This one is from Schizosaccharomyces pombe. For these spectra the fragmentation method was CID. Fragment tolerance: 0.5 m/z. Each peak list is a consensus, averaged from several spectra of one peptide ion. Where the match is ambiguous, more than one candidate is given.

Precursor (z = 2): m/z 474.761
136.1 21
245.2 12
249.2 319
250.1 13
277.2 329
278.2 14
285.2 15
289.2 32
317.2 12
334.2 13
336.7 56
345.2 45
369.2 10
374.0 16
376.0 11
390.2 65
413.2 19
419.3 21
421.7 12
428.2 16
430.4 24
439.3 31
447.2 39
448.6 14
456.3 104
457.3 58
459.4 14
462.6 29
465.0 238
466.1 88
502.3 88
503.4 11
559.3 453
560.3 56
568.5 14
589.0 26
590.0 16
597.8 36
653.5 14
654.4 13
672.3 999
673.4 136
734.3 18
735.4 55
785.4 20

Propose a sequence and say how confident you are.
YLIGPNGSK (firm)

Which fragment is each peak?
y5 502.3, y6 559.3, y7 672.3, y7²⁺ 336.7, b2 277.2, b3 390.2, b4 447.2, a2 249.2, a4 419.3, y5 13C 503.4, y6 13C 560.3, y7 13C 673.4

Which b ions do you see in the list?
b2, b3 and b4.